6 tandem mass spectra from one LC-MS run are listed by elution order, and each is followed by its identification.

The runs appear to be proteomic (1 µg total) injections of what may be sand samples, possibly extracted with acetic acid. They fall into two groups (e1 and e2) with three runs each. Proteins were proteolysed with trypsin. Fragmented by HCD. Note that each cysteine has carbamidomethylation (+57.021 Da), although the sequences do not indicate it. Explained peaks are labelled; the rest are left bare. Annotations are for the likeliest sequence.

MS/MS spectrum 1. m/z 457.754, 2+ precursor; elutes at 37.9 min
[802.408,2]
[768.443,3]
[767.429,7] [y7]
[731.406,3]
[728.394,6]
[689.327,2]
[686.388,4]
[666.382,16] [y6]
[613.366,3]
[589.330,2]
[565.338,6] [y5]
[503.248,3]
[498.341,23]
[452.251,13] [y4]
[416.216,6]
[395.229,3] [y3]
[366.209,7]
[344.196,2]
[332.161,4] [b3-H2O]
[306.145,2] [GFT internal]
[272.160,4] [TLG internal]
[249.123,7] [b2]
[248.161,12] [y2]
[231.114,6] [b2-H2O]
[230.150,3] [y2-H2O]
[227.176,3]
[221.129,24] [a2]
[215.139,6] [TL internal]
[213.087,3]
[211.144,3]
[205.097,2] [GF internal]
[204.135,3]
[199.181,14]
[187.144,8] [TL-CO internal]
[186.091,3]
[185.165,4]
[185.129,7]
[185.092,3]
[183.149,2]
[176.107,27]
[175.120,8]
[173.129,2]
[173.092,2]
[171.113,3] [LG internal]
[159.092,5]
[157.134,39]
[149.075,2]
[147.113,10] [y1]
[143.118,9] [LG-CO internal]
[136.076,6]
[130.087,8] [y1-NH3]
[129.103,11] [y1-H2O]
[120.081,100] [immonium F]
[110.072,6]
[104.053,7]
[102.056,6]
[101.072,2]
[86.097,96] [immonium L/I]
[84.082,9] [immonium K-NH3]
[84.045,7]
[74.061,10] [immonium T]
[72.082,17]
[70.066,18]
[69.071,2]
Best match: FTTLGFTK
Conf.: near certain
Close rivals: none
Chemical formula: C44H67N9O12
Backbone bonds with an ion: 7 of 7
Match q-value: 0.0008

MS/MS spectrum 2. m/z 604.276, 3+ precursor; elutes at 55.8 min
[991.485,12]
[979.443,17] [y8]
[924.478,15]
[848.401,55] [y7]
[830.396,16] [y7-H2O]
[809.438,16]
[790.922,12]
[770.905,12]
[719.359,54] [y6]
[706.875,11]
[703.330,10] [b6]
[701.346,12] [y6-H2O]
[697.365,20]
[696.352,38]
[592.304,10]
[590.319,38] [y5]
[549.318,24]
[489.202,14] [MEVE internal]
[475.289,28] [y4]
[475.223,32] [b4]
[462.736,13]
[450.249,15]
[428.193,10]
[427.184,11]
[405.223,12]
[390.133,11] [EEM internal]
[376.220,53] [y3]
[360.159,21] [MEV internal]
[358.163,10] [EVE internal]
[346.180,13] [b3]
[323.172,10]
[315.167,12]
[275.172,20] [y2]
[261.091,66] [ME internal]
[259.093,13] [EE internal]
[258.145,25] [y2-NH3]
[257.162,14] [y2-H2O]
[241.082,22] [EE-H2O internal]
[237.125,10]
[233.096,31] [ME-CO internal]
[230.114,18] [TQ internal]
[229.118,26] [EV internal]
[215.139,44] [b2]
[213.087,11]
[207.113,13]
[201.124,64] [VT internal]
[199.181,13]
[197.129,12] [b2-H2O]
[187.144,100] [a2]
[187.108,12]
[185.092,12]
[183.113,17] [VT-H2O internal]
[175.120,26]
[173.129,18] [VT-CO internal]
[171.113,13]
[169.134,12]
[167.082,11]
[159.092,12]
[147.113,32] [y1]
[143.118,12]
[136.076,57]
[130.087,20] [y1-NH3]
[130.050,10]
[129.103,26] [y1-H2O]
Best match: TIMEVEEMEEDVTQK
Conf.: near certain
Close rivals: none
Chemical formula: C74H123N17O31S2
Backbone bonds with an ion: 12 of 14
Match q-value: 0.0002

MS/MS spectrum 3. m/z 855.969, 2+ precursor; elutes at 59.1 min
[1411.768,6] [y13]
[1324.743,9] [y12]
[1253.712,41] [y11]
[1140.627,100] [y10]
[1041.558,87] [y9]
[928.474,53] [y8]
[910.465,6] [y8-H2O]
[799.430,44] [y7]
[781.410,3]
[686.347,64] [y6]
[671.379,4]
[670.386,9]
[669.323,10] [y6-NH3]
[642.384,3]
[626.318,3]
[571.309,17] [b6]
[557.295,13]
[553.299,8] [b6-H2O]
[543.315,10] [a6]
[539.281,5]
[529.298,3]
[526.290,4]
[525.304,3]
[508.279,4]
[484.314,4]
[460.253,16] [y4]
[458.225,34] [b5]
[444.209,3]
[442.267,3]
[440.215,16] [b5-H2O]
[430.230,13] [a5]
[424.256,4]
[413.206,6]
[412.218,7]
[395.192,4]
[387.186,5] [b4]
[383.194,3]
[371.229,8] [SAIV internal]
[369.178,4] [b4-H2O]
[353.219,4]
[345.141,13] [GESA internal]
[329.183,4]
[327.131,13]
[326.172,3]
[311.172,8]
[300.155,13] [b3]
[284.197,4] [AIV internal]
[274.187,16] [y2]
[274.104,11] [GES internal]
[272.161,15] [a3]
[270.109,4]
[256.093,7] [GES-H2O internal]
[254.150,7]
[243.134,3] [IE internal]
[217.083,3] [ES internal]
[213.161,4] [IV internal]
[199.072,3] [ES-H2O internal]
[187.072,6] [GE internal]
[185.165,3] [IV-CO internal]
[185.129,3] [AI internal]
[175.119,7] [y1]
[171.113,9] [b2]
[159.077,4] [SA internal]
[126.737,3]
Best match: LGESAIVIELPEGEVR
Conf.: near certain
Close rivals: none
Chemical formula: C75H127N19O26
Backbone bonds with an ion: 12 of 15
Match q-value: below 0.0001

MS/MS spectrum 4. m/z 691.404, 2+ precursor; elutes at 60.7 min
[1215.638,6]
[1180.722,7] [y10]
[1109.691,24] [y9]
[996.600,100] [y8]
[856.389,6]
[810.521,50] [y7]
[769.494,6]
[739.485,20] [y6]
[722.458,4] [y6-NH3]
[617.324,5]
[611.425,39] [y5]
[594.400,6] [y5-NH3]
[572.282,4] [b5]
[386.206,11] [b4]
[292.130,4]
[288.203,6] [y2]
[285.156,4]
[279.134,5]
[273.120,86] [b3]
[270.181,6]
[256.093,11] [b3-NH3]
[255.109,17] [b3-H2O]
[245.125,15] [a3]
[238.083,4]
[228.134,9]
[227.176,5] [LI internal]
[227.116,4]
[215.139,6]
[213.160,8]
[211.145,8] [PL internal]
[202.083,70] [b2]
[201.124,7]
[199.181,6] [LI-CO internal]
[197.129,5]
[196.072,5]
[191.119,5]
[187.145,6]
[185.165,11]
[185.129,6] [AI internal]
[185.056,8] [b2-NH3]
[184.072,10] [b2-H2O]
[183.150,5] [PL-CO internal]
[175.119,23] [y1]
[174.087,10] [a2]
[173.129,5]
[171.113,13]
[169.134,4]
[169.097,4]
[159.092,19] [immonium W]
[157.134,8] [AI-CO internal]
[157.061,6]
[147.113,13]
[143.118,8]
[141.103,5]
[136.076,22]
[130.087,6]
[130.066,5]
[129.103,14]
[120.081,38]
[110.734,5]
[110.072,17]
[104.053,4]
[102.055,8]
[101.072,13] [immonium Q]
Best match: NSAIWAQPLILR
Conf.: near certain
Close rivals: none
Chemical formula: C64H104N18O16
Backbone bonds with an ion: 8 of 11
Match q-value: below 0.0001

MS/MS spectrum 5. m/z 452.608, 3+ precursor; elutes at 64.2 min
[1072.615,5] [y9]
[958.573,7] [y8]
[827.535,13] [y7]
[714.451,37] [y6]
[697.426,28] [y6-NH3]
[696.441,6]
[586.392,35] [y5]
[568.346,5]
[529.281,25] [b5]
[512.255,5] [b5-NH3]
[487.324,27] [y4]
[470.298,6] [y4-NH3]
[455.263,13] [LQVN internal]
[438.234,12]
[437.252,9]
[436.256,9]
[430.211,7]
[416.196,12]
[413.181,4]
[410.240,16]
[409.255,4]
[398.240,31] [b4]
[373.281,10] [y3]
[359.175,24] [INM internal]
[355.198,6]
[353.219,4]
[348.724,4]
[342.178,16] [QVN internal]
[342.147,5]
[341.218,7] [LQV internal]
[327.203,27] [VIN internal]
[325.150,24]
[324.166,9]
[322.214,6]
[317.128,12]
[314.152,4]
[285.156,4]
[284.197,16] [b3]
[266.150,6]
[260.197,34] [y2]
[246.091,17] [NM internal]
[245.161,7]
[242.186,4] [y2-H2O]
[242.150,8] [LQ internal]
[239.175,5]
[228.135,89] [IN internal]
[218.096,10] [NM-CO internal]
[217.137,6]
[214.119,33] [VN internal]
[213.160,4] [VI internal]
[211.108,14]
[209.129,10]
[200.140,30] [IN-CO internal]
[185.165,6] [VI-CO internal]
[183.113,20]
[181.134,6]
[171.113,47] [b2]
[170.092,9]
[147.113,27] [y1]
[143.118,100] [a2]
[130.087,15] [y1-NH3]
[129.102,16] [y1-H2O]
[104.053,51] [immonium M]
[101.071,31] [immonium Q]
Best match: AVINMLQVNILK
Conf.: near certain
Close rivals: none
Chemical formula: C61H110N16O16S
Backbone bonds with an ion: 10 of 11
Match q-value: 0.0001

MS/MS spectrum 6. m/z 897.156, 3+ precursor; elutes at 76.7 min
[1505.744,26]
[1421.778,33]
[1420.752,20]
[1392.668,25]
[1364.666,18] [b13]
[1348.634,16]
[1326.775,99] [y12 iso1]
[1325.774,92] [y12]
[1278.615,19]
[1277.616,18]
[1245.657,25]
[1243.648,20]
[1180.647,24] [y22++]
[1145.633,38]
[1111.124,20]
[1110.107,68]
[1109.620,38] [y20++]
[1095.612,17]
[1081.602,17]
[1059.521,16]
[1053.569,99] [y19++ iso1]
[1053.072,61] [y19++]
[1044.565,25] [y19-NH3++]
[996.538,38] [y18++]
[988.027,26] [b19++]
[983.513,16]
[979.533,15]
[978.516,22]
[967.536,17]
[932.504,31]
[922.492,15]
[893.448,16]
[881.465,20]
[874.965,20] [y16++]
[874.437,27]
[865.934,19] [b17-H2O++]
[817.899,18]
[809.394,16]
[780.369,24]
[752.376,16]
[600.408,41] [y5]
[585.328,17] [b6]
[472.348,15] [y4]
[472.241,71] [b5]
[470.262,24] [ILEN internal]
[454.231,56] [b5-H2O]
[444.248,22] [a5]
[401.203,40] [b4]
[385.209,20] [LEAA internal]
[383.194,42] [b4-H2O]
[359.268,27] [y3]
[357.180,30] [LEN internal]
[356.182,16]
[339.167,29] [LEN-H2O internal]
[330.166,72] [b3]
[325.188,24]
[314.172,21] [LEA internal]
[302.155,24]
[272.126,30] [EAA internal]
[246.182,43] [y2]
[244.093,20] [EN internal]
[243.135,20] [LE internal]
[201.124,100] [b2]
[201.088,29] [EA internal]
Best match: SLEAAILENTANHPSAELLDQLIVK
Conf.: near certain
Close rivals: none
Chemical formula: C118H197N31O40
Backbone bonds with an ion: 13 of 24
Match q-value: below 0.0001